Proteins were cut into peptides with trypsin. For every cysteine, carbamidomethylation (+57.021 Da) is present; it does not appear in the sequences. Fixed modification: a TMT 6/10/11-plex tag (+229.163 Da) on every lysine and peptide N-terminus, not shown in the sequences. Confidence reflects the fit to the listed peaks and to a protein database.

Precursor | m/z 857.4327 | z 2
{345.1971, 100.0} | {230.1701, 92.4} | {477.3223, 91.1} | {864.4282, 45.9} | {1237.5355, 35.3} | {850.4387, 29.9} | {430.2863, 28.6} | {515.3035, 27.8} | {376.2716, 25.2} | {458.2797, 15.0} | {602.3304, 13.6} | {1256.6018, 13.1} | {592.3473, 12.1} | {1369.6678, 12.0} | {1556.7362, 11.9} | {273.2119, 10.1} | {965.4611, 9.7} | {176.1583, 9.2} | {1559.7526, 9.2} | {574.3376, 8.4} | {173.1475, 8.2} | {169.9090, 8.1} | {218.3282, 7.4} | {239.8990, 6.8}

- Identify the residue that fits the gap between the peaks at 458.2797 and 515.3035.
  The peaks are 57.0238 apart, matching glycine (G) with residue mass 57.0215.

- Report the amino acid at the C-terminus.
  K, that is, lysine.

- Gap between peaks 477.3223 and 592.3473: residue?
  The spacing comes out at 115.0250. That corresponds to aspartate (D), residue mass 115.0269.

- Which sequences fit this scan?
  DIGSFDEEDTK (prob. 0.99)

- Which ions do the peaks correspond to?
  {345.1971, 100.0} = b1 | {230.1701, 92.4} = whole tag | {477.3223, 91.1} = y2 | {864.4282, 45.9} = b6 | {1237.5355, 35.3} = b9 | {850.4387, 29.9} = y5 | {430.2863, 28.6} = a2 | {515.3035, 27.8} = b3 | {376.2716, 25.2} = y1 | {458.2797, 15.0} = b2 | {602.3304, 13.6} = b4 | {1256.6018, 13.1} = y9 | {592.3473, 12.1} = y3 | {1369.6678, 12.0} = y10 | {1556.7362, 11.9} = unknown | {273.2119, 10.1} = unknown | {965.4611, 9.7} = y6 | {176.1583, 9.2} = unknown | {1559.7526, 9.2} = unknown | {574.3376, 8.4} = y3-H2O | {173.1475, 8.2} = unknown | {169.9090, 8.1} = unknown | {218.3282, 7.4} = unknown | {239.8990, 6.8} = unknown

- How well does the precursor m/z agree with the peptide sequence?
  The calculated value is m/z 857.4328, and the resulting error is -0.1 ppm.